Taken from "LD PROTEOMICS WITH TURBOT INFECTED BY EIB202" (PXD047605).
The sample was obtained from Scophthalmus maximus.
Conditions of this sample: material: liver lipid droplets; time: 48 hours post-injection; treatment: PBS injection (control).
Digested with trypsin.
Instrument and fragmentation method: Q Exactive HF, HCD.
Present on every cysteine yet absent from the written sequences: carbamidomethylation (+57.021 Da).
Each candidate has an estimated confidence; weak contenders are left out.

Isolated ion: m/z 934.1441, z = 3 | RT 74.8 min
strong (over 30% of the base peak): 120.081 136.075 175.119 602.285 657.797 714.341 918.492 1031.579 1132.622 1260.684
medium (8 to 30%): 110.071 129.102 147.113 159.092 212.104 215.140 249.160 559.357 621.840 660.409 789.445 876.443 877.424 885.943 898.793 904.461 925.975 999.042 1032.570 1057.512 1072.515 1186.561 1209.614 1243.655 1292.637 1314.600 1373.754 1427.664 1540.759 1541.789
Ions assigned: y8+ at 918.492, b11++ at 657.797, y11+ at 1260.684, imm(Y) at 136.075, y10+ at 1132.622, b12++ at 714.341, y9+ at 1031.579, y1+ at 175.119, imm(H) at 110.071, b12+ at 1427.664, y12+ at 1373.754, b13+ at 1540.759, y7+ at 789.445, b11+ at 1314.600, y11-NH3+ at 1243.655, y5+ at 559.357, b15-H2O++ at 876.443, y6+ at 660.409, internal-TI at 215.140, a2+ at 249.160, y11-H2O++ at 621.840
Proposed peptide: YLAALHENCNQLIQTIEETGTILR
Confidence: 0.90
Mods: only the fixed ones; Formula: C121H198N34O40S; Calculated mass: 2799.4225 Da; Mass error: -4.3 ppm; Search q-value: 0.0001; Order not fixed by the main ion series: Y1-Q11, G20-L23